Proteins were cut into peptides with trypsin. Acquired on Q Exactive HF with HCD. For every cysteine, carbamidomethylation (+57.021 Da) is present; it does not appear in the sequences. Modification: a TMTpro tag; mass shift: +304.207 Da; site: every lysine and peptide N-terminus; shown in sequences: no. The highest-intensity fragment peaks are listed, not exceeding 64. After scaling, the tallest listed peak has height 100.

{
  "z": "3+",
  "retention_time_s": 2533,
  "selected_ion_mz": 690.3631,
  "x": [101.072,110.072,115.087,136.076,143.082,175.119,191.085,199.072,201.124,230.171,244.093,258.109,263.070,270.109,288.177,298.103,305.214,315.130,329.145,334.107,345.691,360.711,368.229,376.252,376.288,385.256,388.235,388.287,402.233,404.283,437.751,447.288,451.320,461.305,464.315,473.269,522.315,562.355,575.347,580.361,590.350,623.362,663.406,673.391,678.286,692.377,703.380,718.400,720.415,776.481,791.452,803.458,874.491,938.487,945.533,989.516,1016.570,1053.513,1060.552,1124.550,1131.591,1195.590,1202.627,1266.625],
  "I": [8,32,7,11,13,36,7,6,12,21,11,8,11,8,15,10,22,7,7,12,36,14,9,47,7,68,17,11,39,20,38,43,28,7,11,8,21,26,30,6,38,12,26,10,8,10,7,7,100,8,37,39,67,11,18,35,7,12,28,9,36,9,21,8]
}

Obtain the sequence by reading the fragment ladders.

Neutral mass 2068.067 Da (precursor m/z 690.3631, 3+).

From a start of water plus a proton (19.018), the y ions read from the C-terminal end:
y1 175.119: +156.101 = R
y3 385.256: +210.137 = maybe L/I + P; order not shown
y4 522.315: +137.059 = H
y5 623.362: +101.047 = T
y6 720.415: +97.053 = P
y7 791.452: +71.037 = A
y8 938.487: +147.035 = M(+15.99)
y9 1053.513: +115.026 = D
y10 1124.550: +71.037 = A
y11 1195.590: +71.040 = A
y12 1266.625: +71.035 = A
Step from the last y ion to MH+: 802.45 = a gap of unknown composition

The b-ion series, read from the N-terminus, with a start of 1.007 (one proton):
b1 376.252: +375.245 = A with the terminal +304.21
b2 447.288: +71.036 = A
b3 575.347: +128.059 = Q
b5 803.458: +228.111 = maybe D + L/I, or E + V, or M + P; order not shown
b6 874.491: +71.033 = A
b7 945.533: +71.042 = A
b8 1016.570: +71.037 = A
b9 1131.591: +115.021 = D

Result: AAQ<gap 228.111>AAADM[+15.9949]APTH<gap 210.137>R, incomplete where a mass is shown.

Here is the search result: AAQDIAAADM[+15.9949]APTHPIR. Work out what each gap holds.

- DI: calculated 228.111, observed 228.111
- PI: calculated 210.137, observed 210.137
The peptide's calculated mass is 2068.070 Da.

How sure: 0.99
What each peak is: 101.072 immonium Q; 110.072 immonium H; 115.087 int. AA-CO; 143.082 int. AA; 175.119 y1; 244.093 int. QD; 258.109 int. AAD; 263.070 int. DM[+15.9949]; 305.214 tag ion; 315.130 int. AQD; 329.145 int. AAAD; 334.107 int. ADM[+15.9949]; 360.711 y6^2; 368.229 y3-NH3; 376.252 b1; 385.256 y3; 447.288 b2; 522.315 y4; 575.347 b3; 623.362 y5; 720.415 y6; 791.452 y7; 803.458 b5; 874.491 b6; 938.487 y8; 945.533 b7; 989.516 y9-CH4SO; 1016.570 b8; 1053.513 y9; 1060.552 y10-CH4SO; 1124.550 y10; 1131.591 b9; 1195.590 y11; 1202.627 y12-CH4SO; 1266.625 y12